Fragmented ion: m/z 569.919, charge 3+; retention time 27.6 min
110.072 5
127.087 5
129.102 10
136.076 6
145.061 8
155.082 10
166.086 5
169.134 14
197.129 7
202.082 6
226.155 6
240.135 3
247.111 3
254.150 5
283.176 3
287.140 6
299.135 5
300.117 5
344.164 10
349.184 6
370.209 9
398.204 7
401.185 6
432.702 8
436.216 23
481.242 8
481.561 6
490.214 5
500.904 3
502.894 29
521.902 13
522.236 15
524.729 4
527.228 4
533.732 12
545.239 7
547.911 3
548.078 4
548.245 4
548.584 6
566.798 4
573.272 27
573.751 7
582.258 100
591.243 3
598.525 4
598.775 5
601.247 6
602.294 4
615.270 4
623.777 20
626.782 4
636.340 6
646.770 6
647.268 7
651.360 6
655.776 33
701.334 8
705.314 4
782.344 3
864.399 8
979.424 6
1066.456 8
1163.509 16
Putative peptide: SGGPVM[Oxidation]PSDYQHSSSR [high, 99%]
Mods: oxidation on M6; Elemental formula: C69H106N22O27S; Taxon: Homo sapiens; Neutral mass: 1706.735 Da; Residues whose order the peaks leave open: S1-G2, S14-R16
Marked peaks:
110.072 5 immonium H
127.087 5 GP-CO internal
129.102 10 ?
136.076 6 immonium Y
145.061 8 b2
155.082 10 GP internal
166.086 5 ?
169.134 14 PV-CO internal
197.129 7 PV internal
202.082 6 b3
226.155 6 ?
240.135 3 ?
247.111 3 VM[Oxidation] internal
254.150 5 GPV internal
283.176 3 ?
287.140 6 y5(2+)
299.135 5 b4
300.117 5 PSD internal
344.164 10 PVM[Oxidation] internal
349.184 6 y3
370.209 9 a5
398.204 7 b5
401.185 6 GPVM[Oxidation] internal
432.702 8 y7(2+)
436.216 23 y4
481.242 8 b6-CH4SO
481.561 6 ?
490.214 5 y8(2+)
500.904 3 ?
502.894 29 y13(3+)
521.902 13 y14(3+)
522.236 15 y14(3+) M+1
524.729 4 y9-H2O(2+)
527.228 4 b6-H2O
533.732 12 y9(2+)
545.239 7 b6
547.911 3 ?
548.078 4 ?
548.245 4 ?
548.584 6 parent-CH4SO(3+)
566.798 4 ?
573.272 27 y5
573.751 7 ?
582.258 100 y10(2+)
591.243 3 PSDYQ internal
598.525 4 ?
598.775 5 ?
601.247 6 ?
602.294 4 ?
615.270 4 ?
623.777 20 y11-CH4SO(2+)
626.782 4 ?
636.340 6 ?
646.770 6 y11-H2O(2+)
647.268 7 y11-NH3(2+)
651.360 6 ?
655.776 33 y11(2+)
701.334 8 y6
705.314 4 y12(2+)
782.344 3 y14(2+)
864.399 8 y7
979.424 6 y8
1066.456 8 y9
1163.509 16 y10

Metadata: Biological source: Homo sapiens. Fragmentation used: HCD.